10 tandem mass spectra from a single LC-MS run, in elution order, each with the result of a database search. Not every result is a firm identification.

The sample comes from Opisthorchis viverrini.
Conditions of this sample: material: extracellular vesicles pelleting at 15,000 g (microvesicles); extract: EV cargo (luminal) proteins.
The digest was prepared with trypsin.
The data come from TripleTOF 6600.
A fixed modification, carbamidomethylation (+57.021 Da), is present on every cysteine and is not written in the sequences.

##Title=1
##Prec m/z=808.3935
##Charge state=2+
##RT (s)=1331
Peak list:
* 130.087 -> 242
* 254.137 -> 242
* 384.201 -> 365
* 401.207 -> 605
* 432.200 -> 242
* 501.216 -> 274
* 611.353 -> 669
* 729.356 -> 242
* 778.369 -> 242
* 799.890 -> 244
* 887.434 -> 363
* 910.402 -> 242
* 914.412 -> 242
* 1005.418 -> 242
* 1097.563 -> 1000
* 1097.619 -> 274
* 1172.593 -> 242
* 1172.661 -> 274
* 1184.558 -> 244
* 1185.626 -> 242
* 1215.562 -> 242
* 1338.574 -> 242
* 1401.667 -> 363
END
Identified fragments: 401.207: y(3) +PER; 611.353: y(5) +PI; 887.434: y(7) +M[Oxidation]E; 1097.563: y(9) +PI; 1401.667: y(12) +GCS; 729.356: b(7); 1215.562: b(11); 501.216: b(5)-H2O; 799.890: precursor-NH3 2+
Candidates: {"LTGCSPIM[Oxidation]EPIPER": "90%"}
Share of listed intensity explained: 53%

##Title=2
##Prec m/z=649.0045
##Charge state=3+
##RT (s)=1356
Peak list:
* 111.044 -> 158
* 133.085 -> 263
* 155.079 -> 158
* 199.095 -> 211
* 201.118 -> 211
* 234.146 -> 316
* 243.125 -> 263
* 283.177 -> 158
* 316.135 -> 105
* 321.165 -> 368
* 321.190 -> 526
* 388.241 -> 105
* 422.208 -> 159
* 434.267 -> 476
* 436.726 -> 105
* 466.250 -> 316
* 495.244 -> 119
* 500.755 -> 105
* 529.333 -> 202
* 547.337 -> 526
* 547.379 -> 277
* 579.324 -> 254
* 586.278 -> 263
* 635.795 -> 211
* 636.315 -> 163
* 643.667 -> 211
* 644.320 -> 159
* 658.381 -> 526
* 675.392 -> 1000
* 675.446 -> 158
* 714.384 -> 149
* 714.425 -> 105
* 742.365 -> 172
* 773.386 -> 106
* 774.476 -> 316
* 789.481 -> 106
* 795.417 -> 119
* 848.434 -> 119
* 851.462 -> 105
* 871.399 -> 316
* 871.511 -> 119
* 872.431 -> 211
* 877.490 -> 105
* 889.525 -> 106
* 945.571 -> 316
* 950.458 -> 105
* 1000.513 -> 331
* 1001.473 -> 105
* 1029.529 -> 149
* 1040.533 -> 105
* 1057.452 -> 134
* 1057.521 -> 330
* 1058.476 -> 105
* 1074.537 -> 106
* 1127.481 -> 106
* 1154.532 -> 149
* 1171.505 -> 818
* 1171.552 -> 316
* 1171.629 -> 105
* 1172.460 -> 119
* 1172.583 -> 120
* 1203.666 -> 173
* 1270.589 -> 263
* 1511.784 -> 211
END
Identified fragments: 234.146: y(2) +SK; 434.267: y(4) +IS; 547.337: y(5) +L; 675.392: y(6) +Q; 774.476: y(7) +V; 466.250: b(4); 579.324: b(5) +L; 1171.552: b(10); 586.278: b(10) 2+; 1270.589: b(11) +V; 635.795: b(11) 2+; 529.333: y(5)-H2O; 658.381: y(6)-NH3; 1154.532: b(10)-NH3
Candidates: {"VQTHLYEEGNVQLISSK": "90%"}
Share of listed intensity explained: 36%

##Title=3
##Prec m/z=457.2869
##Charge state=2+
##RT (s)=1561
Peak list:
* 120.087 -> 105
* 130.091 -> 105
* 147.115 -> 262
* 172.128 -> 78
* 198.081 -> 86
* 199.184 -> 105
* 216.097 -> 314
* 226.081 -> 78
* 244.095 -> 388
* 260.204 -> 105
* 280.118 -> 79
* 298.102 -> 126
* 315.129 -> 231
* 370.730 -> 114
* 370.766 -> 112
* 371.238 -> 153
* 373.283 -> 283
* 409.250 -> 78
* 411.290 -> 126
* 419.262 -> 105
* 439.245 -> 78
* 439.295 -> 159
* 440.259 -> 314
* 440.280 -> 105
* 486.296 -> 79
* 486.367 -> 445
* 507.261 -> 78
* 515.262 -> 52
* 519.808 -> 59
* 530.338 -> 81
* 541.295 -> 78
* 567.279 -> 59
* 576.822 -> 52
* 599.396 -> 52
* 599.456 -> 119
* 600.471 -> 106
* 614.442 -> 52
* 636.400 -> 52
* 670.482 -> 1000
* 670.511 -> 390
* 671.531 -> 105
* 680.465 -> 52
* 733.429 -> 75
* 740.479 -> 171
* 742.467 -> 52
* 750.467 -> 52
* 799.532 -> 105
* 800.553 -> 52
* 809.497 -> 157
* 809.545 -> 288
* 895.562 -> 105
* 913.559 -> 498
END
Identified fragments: 147.115: y(1) +K; 373.283: y(3) +II; 486.367: y(4) +L; 599.456: y(5) +L; 670.482: y(6) +A; 799.532: y(7) +E; 244.095: b(2) +NE; 315.129: b(3) +A; 541.295: b(5) +LL; 226.081: b(2)-H2O; 298.102: b(3)-NH3; 216.097: a(2)
Candidates: {"NEALLIIK": "99%"}
Share of listed intensity explained: 42%
Protein match: EF-hand domain-containing protein (T265_08043, A0A074ZAE8)
Position in protein: 94-101
Taxon: Opisthorchis viverrini

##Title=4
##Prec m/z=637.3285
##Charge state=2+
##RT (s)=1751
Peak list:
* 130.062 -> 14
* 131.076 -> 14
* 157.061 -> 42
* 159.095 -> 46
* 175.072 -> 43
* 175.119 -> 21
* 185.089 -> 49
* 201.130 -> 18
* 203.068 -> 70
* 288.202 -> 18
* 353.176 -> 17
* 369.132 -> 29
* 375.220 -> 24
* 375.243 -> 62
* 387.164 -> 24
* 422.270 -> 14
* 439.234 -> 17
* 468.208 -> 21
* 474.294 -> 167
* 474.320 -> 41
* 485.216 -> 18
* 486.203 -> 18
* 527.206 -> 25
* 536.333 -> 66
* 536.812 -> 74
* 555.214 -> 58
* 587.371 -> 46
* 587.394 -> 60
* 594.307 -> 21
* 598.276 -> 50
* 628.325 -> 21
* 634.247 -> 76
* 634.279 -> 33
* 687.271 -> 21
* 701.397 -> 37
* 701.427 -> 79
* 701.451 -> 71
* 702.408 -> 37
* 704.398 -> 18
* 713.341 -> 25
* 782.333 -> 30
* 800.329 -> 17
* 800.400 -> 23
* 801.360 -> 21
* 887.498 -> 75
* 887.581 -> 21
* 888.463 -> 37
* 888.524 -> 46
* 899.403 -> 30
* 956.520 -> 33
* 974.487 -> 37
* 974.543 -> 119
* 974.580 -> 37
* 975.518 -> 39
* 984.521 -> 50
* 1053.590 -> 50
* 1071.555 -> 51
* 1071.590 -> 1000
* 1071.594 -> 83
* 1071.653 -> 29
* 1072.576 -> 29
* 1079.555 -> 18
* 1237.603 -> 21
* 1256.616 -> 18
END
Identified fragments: 175.119: y(1) +R; 288.202: y(2) +L; 587.394: y(5) +IVS; 701.427: y(6) +N; 887.498: y(7) +W; 974.543: y(8) +S; 1071.594: y(9) +P; 203.068: b(2) +SD; 687.271: b(6); 956.520: y(8)-H2O; 1053.590: y(9)-H2O; 555.214: b(5)-H2O; 782.333: b(7)-H2O; 175.072: a(2); 628.325: precursor-H2O 2+; 485.216: int PSWN
Candidates: {"SDPSWNIVSLR": "99%"}
Share of listed intensity explained: 23%
Protein match: UDP-glucose 4-epimerase (T265_13026, A0A075AI86)
Position in protein: 172-182
Taxon: Opisthorchis viverrini

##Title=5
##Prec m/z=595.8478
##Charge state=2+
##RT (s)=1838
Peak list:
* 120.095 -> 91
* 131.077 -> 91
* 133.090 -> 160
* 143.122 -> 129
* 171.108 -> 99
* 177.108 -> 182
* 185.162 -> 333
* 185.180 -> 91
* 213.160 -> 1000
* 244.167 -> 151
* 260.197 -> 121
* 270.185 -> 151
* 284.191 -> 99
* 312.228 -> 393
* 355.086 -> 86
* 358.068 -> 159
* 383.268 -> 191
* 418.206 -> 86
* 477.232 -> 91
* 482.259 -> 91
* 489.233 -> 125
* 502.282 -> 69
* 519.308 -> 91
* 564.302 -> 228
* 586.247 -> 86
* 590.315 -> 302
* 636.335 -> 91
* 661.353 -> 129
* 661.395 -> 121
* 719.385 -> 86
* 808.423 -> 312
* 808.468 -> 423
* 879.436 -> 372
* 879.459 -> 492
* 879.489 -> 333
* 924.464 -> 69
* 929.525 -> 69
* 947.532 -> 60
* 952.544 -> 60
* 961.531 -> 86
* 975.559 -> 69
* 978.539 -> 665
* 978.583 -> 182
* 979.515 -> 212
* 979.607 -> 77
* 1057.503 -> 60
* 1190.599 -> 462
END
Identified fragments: 244.167: y(2) +PK; 808.423: y(7); 879.459: y(8) +A; 978.539: y(9) +V; 213.160: b(2) +VL; 312.228: b(3) +V; 383.268: b(4) +A; 947.532: b(9); 961.531: y(9)-NH3; 929.525: b(9)-H2O; 185.162: a(2); 418.206: int FAAQ
Candidates: {"VLVAFAAQFPK": "90%"}
Share of listed intensity explained: 42%

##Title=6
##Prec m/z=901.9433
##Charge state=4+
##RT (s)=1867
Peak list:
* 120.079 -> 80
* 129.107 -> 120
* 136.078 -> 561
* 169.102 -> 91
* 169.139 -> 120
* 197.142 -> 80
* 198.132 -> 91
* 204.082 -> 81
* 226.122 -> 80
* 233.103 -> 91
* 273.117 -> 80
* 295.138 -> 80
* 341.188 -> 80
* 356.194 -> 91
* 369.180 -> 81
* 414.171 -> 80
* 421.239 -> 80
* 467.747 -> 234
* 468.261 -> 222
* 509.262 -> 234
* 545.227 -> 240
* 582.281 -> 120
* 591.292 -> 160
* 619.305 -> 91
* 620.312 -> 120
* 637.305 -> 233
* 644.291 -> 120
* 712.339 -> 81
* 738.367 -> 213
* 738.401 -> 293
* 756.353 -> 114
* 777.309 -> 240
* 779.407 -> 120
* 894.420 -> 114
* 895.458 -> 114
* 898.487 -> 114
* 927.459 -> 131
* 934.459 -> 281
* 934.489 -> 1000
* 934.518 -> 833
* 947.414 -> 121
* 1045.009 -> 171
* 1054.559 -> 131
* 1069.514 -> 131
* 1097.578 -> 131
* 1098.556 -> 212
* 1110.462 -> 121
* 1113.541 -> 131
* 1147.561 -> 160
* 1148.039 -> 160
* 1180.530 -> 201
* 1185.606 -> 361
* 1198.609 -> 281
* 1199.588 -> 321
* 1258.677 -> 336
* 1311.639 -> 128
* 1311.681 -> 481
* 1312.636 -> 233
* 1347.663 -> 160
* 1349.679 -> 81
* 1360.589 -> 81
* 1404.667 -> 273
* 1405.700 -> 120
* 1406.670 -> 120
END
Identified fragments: 738.367: y(7); 934.489: y(9) +PV; 467.747: y(9) 2+; 1097.578: y(10) +Y; 1347.663: y(12) +YS; 1404.667: y(13) +G; 1147.561: y(22) 2+; 779.407: b(7); 1311.681: b(12); 620.312: y(6)-NH3; 591.292: b(11)-NH3 2+; 226.122: int PAG; 414.171: int YSY; 120.079: immonium F; 136.078: immonium Y
Candidates: {"LIEHTGQFQSGLPAGSYSVDIGYSYPVTQFGGTK": "60%"}

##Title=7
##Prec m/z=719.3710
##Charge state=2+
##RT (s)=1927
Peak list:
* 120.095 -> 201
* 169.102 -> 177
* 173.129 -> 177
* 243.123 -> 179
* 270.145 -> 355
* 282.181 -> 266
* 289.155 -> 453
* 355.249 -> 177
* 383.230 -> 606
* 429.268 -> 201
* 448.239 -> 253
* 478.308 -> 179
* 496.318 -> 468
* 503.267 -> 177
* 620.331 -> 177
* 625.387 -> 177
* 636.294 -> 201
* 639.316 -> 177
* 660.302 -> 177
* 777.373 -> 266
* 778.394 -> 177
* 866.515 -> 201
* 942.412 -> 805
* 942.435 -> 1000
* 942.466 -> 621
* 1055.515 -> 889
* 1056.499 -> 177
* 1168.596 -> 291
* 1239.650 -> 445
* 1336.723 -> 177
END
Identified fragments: 503.267: y(4); 942.435: y(7) +FEY; 1055.515: y(8) +I; 1168.596: y(9) +L; 1239.650: y(10) +A; 620.331: y(10) 2+; 270.145: b(3) +TPA; 383.230: b(4) +L; 496.318: b(5) +I; 478.308: b(5)-H2O; 282.181: int PAL
Candidates: {"TPALIFEYVDNR": "90%"}
Share of listed intensity explained: 49%

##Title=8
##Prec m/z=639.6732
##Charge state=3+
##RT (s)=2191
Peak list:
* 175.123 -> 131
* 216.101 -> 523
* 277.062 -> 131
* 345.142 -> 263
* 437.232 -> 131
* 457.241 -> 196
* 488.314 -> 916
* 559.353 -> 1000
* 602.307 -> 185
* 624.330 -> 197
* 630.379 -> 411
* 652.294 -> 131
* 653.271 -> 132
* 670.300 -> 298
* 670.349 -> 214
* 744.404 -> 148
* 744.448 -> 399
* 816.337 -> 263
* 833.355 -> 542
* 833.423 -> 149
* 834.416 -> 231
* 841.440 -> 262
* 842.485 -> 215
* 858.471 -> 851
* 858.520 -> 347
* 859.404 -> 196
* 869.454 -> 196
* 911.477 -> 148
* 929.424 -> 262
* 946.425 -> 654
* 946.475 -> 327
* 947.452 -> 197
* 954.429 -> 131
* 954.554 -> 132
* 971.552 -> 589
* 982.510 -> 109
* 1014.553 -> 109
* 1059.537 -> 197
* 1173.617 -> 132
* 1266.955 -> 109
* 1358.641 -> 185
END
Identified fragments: 488.314: y(4); 559.353: y(5) +A; 630.379: y(6) +A; 744.448: y(7) +N; 858.471: y(8) +N; 971.552: y(9) +I; 216.101: b(2) +TN; 345.142: b(3) +E; 670.300: b(6) +PLD; 833.355: b(7) +Y; 1059.537: b(9) +LI; 1358.641: b(12) +NNA; 841.440: y(8)-NH3; 954.554: y(9)-NH3; 652.294: b(6)-H2O; 653.271: b(6)-NH3; 816.337: b(7)-NH3; 929.424: b(8)-NH3
Candidates: {"TNEPLDYLINNAAIISR": "99%"}
Share of listed intensity explained: 62%

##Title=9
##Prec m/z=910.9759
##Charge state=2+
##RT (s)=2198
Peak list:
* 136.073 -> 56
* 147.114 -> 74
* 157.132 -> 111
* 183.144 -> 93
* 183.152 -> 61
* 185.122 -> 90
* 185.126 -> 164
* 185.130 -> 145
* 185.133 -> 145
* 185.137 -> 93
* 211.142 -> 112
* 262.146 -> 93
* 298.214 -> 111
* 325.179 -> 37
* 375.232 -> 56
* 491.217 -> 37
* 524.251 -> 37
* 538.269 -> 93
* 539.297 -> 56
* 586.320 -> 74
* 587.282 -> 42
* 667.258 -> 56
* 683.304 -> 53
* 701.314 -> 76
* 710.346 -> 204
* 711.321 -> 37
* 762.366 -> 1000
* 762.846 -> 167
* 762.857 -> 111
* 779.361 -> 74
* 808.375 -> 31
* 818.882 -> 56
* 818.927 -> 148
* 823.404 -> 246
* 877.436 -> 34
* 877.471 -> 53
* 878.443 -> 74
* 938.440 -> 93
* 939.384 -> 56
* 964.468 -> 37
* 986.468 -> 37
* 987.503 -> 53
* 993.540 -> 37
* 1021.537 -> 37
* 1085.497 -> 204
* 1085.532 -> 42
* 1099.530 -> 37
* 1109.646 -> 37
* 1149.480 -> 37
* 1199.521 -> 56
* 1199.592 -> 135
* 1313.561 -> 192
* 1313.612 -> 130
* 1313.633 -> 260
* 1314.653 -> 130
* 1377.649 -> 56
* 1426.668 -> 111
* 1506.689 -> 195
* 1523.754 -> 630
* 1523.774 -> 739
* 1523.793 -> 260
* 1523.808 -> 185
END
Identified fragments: 147.114: y(1) +K; 262.146: y(2) +D; 375.232: y(3) +I; 710.346: y(6) +GDY; 823.404: y(7) +L; 938.440: y(8) +D; 1085.532: y(9) +F; 1313.612: y(11) +NN; 1426.668: y(12) +L; 1523.754: y(13) +P; 762.366: y(13) 2+; 818.927: y(14) 2+ +I; 185.130: b(2) +LA; 298.214: b(3) +I; 1506.689: y(13)-NH3; 157.132: a(2); 136.073: immonium Y
Candidates: {"LAIPLNNFDLGDYIDK": "99%"}
Share of listed intensity explained: 43%
Protein match: C2 domain-containing protein (T265_13172, A0A074ZSL3)
Position in protein: 193-208
Taxon: Opisthorchis viverrini

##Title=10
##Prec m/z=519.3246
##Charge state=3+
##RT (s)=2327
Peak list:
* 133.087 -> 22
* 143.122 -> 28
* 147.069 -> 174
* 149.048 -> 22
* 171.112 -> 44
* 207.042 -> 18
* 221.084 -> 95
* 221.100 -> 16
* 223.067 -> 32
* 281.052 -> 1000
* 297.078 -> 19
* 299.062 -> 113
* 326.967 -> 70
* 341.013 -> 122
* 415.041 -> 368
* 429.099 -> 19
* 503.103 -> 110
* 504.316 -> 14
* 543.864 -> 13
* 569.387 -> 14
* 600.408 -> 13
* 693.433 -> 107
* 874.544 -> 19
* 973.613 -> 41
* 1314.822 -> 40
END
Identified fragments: 504.316: y(4); 874.544: y(7) +LTR; 973.613: y(8) +V; 543.864: y(9) 2+ +I; 600.408: y(10) 2+ +L; 1314.822: y(11) +D; 693.433: y(12) 2+ +A; 171.112: b(2) +GL
Candidates: {"GLADLIVLTRPFLK": "90%"}
Share of listed intensity explained: 11%